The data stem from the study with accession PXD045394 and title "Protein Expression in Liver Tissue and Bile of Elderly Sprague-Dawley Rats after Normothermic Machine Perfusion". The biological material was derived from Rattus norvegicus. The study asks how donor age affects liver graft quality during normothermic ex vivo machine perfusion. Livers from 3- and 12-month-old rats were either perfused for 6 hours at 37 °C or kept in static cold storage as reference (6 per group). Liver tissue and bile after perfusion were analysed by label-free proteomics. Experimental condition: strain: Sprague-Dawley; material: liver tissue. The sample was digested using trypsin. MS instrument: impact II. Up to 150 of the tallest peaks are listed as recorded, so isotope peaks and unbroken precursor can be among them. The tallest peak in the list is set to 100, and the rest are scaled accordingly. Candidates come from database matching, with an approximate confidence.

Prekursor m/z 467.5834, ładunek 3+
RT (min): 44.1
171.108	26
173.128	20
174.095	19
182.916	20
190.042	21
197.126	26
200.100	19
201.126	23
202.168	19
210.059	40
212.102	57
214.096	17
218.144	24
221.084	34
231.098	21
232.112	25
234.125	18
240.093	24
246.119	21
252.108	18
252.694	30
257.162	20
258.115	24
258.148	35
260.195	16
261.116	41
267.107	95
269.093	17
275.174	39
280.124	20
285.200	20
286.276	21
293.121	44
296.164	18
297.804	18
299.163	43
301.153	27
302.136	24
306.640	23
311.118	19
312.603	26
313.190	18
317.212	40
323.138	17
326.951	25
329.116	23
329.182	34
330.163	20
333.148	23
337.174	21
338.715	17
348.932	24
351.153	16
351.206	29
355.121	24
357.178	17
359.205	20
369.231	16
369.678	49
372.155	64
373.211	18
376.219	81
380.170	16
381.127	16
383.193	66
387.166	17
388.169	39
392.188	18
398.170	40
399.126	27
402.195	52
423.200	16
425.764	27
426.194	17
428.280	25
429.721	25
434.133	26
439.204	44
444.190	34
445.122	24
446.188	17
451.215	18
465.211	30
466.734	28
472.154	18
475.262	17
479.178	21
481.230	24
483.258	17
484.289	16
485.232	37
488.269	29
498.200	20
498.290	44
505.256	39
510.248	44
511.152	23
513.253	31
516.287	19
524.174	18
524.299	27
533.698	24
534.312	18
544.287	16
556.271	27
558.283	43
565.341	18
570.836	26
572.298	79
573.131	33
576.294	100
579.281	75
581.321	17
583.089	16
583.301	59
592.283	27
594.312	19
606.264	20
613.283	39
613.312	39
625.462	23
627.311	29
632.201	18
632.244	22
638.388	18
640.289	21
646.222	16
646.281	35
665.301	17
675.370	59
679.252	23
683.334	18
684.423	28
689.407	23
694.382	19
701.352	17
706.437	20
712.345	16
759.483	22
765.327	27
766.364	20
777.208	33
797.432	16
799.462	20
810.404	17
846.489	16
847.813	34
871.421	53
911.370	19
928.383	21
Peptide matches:
1. NEQLAAVVAETQK - 99%
Theoretical neutral mass: 1399.7307 Da
Mass error: -1.7 ppm
Precursor neutral mass: 1399.728 Da
Peptide ends: one end was not made by the enzyme
Annotated peaks: 275.174: y(2) | 376.219: y(3) | 505.256: y(4) | 576.294: y(5) | 675.370: y(6) | 372.155: b(3) | 485.232: b(4) | 556.271: b(5) | 627.311: b(6) | 257.162: y(2)-H2O | 258.148: y(2)-NH3 | 558.283: y(5)-H2O | 329.182: y(6)-H2O^2+ | 355.121: b(3)-NH3